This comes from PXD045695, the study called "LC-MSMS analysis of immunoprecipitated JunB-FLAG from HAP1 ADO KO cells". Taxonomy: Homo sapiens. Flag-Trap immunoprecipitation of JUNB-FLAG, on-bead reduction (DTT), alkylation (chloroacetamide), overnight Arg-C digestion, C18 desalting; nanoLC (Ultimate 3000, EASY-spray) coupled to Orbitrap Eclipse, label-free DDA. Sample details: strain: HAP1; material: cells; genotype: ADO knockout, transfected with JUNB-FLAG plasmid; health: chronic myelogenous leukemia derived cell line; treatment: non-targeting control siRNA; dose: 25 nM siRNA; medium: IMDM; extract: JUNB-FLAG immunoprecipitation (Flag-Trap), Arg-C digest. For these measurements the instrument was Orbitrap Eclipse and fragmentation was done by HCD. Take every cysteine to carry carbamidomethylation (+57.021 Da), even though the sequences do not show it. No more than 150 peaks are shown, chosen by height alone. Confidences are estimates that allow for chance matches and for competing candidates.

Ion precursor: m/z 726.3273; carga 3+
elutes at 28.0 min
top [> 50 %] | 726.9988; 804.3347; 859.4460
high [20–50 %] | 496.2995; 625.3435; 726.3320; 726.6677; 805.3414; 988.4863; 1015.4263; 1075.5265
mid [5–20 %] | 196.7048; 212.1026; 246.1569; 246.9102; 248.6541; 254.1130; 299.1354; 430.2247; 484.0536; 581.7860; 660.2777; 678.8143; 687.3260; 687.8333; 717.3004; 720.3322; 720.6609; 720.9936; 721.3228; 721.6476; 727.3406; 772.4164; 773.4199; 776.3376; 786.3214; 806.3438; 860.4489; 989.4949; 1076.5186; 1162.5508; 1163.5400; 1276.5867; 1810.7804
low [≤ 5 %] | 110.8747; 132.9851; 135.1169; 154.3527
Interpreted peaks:
  212.10 int(PN)
  246.16 y2
  248.65 y4²⁺
  299.14 int(SPN)
  430.22 y7²⁺
  496.30 y4
  581.79 y10²⁺
  625.34 y5
  660.28 b5
  678.81 y12-NH3²⁺
  687.33 y12²⁺
  687.83 y12²⁺+i
  717.30 b6
  720.33 prec-H2O³⁺
  720.66 prec-H2O³⁺+i
  720.99 prec-H2O³⁺+2i
  721.32 prec-H2O³⁺+3i
  726.33 prec³⁺
  726.67 prec³⁺+i
  727.00 prec³⁺+2i
  772.42 y6
  773.42 y6+i
  776.34 a7
  786.32 b7-H2O
  804.33 b7
  805.34 b7+i
  806.34 b7+2i
  859.45 y7
  860.45 y7+i
  988.49 y8
  989.49 y8+i
  1015.43 b9
  1075.53 y9
  1162.55 y10
  1276.59 y11
Possible sequences:
#1 RDQMEGSPNSSESFEHIAR [firm, 99%]
PTMs: none; Calculated mass: 2175.9603 Da; Mass error: -0.1 ppm; Cleavages seen: 12 of 18; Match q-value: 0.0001; From protein: Protein PRRC2C (PRRC2C, Q9Y520); Protein positions: 773-791; Order not shown by the fragments: R1-E5, H16-I17, A18-R19